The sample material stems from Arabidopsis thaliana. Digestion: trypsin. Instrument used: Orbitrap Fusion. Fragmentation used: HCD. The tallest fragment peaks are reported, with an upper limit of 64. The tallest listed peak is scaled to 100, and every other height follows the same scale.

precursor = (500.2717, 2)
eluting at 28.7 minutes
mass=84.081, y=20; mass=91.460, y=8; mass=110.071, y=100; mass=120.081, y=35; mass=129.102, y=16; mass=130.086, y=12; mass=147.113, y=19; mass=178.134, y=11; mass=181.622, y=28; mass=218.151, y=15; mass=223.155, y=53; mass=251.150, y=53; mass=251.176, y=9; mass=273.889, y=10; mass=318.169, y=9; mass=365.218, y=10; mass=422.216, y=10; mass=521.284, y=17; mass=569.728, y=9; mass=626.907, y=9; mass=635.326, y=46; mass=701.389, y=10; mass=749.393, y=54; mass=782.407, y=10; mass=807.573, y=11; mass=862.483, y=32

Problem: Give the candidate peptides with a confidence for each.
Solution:
1. HLGNVNFAK: high

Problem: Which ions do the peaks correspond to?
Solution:
mz,ion
147.113,y1
218.151,y2
365.218,y3
749.393,y7
862.483,y8
251.150,b2
422.216,b4
521.284,b5
635.326,b6
318.169,b6^2
782.407,b7
129.102,y1-18
130.086,y1-17
223.155,a2
84.081,immonium K-17
110.071,immonium H
120.081,immonium F

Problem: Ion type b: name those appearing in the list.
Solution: b2, b4, b5, b6 and b7.

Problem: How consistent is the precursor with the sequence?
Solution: The m/z should be 500.2722 in theory, so the error is -0.9 ppm.

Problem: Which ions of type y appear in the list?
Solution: y1, y2, y3, y7 and y8.

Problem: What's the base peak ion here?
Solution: mz=110.071; ion=immonium H; description=the immonium ion of histidine